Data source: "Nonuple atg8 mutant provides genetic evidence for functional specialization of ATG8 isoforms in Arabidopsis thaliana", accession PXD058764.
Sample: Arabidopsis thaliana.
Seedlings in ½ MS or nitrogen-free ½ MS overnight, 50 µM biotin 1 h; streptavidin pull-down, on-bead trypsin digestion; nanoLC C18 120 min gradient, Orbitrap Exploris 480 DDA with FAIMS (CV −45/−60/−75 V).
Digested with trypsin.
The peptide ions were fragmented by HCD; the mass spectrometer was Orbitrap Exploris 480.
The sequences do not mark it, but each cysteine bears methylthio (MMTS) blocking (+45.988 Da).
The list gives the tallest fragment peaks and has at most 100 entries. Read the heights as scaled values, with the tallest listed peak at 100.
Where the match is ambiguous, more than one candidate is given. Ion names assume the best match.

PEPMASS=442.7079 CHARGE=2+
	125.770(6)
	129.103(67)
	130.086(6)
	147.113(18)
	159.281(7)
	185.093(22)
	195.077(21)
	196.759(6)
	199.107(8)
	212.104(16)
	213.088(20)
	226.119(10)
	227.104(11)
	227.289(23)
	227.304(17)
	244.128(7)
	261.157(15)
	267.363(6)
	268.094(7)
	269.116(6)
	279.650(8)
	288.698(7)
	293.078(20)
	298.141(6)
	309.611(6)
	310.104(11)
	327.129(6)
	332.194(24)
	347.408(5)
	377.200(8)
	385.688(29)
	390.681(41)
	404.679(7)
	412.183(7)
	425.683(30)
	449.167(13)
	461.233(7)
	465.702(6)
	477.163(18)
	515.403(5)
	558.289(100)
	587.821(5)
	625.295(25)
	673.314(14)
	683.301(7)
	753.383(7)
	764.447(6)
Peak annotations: {"y1": 147.113, "y2": 261.157, "y3": 332.194, "y4": 461.233, "y5": 558.289, "y5++": 279.650, "y6": 673.314, "y7++": 385.688, "b2": 212.104, "b3": 327.129, "y1-H2O": 129.103, "y1-NH3": 130.086, "y2-NH3": 244.128, "b2-NH3": 195.077, "b3-NH3": 310.104, "int(PEA)": 298.141, "int(PEAN)": 412.183}
Rank 1: NPDPEANK
Conf.: secure, 99%
Alternative assignments: none
Mods: none
Error: -2.6 ppm
Matched intensity: 50%
Cleavages seen: 7 of 7
Neutral mass: 883.401 Da
Order not shown by the fragments: none